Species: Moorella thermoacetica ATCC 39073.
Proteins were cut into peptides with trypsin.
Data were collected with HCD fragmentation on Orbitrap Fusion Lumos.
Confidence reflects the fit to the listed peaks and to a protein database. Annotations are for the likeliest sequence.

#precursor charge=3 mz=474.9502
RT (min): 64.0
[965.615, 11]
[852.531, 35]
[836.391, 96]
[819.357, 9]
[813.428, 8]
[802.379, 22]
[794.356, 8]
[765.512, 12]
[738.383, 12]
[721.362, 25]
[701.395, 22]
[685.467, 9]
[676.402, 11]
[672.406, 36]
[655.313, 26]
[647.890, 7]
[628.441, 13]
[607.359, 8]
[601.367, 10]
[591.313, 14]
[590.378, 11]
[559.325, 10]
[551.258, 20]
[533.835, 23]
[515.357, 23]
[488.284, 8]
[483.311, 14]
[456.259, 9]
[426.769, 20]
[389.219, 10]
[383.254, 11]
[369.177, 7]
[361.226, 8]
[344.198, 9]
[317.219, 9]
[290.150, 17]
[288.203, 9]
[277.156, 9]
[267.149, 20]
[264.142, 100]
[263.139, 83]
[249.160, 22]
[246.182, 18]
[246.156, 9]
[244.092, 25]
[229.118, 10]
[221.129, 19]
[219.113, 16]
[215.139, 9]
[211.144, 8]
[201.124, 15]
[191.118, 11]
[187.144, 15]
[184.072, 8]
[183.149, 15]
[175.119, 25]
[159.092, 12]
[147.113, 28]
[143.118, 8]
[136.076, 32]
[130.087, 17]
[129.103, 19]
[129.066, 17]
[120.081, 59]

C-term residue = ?
It is lysine (K).

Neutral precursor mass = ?
Computed: 1421.829 Da. Method: (m/z − 1.00728) × 3.

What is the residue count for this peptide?
14 residues in total.

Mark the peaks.
b2 at 129.066, y1-18 at 129.103, y1-17 at 130.087, y1 at 147.113, b3 at 244.092, y2 at 246.182, y3 at 317.219, y7^2 at 383.254, y8^2 at 426.769, y9^2 at 483.311, y5 at 515.357, y10^2 at 533.835, y11^2 at 590.378, y6 at 628.441, y12^2 at 647.890, y13^2 at 676.402, y8 at 852.531, y9 at 965.615

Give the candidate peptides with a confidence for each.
{"AGDLTISHLVVAVK": 0.99}

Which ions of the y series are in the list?
y1, y2, y3, y5, y6, y7, y8, y9, y10, y11, y12 and y13.

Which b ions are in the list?
b2 and b3.

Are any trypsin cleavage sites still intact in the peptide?
No missed cleavages.

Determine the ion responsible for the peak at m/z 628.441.
You are looking at y6 at m/z 628.441, which corresponds to the last 6 residues (LVVAVK), charge 1+.